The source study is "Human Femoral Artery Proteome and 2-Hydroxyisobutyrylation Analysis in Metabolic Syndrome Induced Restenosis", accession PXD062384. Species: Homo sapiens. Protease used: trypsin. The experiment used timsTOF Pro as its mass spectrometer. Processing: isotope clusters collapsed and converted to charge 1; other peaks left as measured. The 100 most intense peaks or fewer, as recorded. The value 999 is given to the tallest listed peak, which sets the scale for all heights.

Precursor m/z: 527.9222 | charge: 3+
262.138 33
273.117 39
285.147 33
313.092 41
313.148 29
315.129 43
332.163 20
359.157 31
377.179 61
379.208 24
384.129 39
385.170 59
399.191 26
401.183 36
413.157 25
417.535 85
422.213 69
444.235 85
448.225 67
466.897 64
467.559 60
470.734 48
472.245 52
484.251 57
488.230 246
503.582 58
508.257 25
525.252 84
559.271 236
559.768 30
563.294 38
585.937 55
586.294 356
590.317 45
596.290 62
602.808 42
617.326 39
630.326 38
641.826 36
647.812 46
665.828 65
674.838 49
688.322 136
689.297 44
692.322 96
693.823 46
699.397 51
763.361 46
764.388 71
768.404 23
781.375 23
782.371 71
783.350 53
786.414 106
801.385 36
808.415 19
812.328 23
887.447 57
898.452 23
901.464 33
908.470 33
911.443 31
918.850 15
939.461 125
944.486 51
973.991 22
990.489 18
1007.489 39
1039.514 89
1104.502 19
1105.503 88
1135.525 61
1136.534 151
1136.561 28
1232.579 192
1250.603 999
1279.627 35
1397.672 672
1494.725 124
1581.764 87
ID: SPFPSQHLEAPEDK (99%)
Modified residues: none
Bonds covered: 9 of 13
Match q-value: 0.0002
Organism: Homo sapiens
Fragment annotation:
y11	1250.603
y12	1397.672
y4	488.230
y5	559.271
y11-H2O	1232.579
y10-NH3	1136.534
y6	688.322
y13	1494.725
p	1581.764
y9-NH3^2	525.252
b11^2	596.290
y10-H2O	1135.525
b7-H2O	763.361
internal PSQHL	563.294
y7	801.385
y2	262.138
internal QHL	379.208
b7	781.375
b3	332.163